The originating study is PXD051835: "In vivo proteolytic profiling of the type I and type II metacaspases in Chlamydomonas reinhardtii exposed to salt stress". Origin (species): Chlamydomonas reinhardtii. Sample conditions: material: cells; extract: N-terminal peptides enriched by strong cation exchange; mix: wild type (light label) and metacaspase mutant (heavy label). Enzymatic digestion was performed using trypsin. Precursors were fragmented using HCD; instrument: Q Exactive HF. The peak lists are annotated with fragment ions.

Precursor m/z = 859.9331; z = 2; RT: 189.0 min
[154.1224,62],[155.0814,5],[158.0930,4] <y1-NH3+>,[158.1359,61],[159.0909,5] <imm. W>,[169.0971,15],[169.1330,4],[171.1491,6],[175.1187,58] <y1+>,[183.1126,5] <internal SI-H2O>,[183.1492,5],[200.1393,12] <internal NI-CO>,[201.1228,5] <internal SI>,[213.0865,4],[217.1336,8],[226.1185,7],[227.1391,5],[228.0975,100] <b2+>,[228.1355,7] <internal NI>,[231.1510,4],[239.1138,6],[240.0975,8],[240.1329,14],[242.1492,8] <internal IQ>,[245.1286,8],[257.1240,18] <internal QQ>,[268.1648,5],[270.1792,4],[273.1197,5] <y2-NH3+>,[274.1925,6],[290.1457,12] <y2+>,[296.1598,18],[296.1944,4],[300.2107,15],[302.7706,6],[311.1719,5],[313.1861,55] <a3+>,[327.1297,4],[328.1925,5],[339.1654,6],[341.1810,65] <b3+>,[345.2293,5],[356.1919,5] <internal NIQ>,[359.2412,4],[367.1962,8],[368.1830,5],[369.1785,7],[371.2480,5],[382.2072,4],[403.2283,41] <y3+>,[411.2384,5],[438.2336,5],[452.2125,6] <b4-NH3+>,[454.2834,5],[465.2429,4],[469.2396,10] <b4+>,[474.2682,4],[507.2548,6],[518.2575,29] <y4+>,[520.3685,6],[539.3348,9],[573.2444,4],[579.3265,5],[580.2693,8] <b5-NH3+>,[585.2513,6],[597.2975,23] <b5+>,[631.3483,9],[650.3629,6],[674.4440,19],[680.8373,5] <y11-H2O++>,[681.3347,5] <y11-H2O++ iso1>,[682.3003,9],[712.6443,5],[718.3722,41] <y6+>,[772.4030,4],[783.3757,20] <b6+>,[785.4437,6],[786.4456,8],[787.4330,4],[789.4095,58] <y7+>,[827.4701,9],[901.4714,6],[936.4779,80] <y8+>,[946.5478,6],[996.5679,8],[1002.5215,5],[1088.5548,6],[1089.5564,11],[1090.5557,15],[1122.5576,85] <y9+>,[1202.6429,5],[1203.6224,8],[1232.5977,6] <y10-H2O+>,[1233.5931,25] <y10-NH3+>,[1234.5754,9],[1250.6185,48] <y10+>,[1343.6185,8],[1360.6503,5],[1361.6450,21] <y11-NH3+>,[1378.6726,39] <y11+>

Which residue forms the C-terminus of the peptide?
R = arginine.

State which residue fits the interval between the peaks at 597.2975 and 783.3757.
The difference is 186.0782, which corresponds to tryptophan (W), residue mass 186.0793.

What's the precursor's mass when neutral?
1717.852 Da. Working: subtract the proton mass 1.00728 from the m/z, then multiply by 2.

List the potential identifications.
(ac)-ANIQQWFASIDIDR (very strong)

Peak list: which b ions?
b2, b3, b4, b5 and b6.

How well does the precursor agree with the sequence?
Error +5.4 ppm vs. calculated m/z 859.9285.